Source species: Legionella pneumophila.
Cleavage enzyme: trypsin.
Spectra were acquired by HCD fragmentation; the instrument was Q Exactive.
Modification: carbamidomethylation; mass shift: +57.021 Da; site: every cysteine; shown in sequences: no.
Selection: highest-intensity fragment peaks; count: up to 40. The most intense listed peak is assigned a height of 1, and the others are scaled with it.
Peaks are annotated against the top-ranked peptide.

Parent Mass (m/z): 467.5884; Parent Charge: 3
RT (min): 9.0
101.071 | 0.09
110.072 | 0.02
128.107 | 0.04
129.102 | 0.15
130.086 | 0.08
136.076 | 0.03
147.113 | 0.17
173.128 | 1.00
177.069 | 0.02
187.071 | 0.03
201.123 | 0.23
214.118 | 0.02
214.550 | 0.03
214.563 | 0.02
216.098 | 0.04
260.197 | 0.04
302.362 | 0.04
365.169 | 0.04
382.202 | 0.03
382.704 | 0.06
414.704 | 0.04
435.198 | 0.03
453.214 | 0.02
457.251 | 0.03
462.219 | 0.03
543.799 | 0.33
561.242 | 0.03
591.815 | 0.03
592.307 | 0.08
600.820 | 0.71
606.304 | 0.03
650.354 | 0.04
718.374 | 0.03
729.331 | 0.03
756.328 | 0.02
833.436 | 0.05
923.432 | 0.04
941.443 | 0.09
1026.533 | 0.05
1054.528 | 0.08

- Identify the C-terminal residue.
  K, lysine.

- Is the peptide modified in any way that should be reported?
  The answer is no.

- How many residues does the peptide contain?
  The peptide is 13 residues long.

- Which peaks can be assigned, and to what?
  173.13: a2
600.82: y11 2+
543.80: y10 2+
201.12: b2
147.11: y1
129.10: y1-H2O
101.07: Imm-Q
130.09: y1-NH3
592.31: y11-NH3 2+
1054.53: b10
1026.53: a10
833.44: y8
216.10: QS internal
650.35: y12 2+
260.20: y2
591.82: y11-H2O 2+
718.37: y7-H2O
214.12: VN internal

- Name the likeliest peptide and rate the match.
  TVNPRPQSSSSIK
Match confidence: very high
Also possible: none close

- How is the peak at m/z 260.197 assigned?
  What appears at m/z 260.197 is y2, namely the last 2 residues (IK), charge 1+.

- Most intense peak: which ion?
  m/z 173.128 represents a2, namely the first 2 residues (TV), charge 1+, minus CO.